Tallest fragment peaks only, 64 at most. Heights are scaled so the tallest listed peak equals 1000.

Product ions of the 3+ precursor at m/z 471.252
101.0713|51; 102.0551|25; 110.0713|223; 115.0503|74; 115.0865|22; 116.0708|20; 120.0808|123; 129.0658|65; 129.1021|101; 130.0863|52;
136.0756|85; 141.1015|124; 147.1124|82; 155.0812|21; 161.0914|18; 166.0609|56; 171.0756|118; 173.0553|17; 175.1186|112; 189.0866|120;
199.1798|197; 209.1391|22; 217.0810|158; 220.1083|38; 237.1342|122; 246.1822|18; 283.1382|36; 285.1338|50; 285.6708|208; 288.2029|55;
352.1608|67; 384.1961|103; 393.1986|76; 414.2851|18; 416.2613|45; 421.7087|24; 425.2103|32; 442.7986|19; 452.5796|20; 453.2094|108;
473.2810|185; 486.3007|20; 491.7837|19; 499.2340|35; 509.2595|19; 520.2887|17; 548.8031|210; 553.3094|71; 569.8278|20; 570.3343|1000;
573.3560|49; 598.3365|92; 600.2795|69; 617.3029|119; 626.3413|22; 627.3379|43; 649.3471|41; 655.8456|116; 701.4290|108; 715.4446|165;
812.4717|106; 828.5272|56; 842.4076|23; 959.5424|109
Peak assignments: {"imm Q": 101.0713, "imm H": 110.0713, "imm F": 120.0808, "internal PG": 155.0812, "y1": 175.1186, "a2": 189.0866, "internal VH-28": 209.1391, "b2": 217.0810, "internal VH": 237.1342, "internal PGQ": 283.1382, "internal HF": 285.1338, "y5(2+)": 285.6708, "y2": 288.2029, "internal DVH": 352.1608, "y3": 416.2613, "b6(2+)": 421.7087, "a4": 425.2103, "b4": 453.2094, "y4": 473.2810, "y8(2+)": 548.8031, "y5-17": 553.3094, "y5": 570.3343, "y9(2+)": 598.3365, "b5": 600.2795, "internal VHFK[GG]": 626.3413, "y10(2+)": 655.8456, "y6": 812.4717, "b6": 842.4076, "y7": 959.5424}
Ranked matches: {"TDVHFK[GG]PGQIR": "very strong, 99%"}
Formula: C62H98N20O18; Calculated mass: 1410.7368 Da; Share of listed intensity explained: 64%; Backbone bonds with an ion: 10 of 10; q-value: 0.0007; Source protein: Tripeptidyl-peptidase 2 (Tpp2, Q64514); Location: 650-660; Protein's organism: Mus musculus; Neutral mass: 1410.734 Da; Order not shown by the fragments: none

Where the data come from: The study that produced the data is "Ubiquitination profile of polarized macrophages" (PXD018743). Species of origin: Mus musculus. The sample: material: macrophages; treatment: vehicle (PBS); extract: K-ε-GG ubiquitin remnant peptide enrichment. Enzymatic digestion was performed using trypsin. Spectra from Q Exactive, fragmentation method HCD.